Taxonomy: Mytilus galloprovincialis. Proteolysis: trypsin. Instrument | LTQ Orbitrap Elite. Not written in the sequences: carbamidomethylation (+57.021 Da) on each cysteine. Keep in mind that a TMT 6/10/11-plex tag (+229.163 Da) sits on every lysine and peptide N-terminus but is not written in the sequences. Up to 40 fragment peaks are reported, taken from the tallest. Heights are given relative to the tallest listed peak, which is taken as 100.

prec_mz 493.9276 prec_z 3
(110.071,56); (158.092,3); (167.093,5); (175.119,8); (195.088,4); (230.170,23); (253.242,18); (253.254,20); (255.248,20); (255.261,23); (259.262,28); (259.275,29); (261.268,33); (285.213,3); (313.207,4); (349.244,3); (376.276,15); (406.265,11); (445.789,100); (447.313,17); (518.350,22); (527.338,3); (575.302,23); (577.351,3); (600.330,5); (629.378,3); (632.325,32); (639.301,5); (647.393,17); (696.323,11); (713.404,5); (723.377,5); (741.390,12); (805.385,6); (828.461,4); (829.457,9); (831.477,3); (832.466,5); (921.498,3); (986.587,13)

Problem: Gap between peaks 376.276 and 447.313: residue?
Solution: The separation is 71.037, consistent with alanine (A) at residue mass 71.037.

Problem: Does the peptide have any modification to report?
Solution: Yes, record oxidation on M1.

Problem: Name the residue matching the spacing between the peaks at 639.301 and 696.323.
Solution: The spacing comes out at 57.022. That corresponds to glycine (G), residue mass 57.021.

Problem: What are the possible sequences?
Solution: M[+15.9949]FDGHEAAK 99%

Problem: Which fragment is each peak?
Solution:
110.071  imm(H)
632.325  b4-64
230.170  whole tag
575.302  b3-64
518.350  y3
447.313  y2
647.393  y4
376.276  y1
696.323  b4
639.301  b3
629.378  y4-18

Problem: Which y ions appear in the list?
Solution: y1, y2, y3 and y4.

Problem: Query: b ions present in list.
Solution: b3 and b4.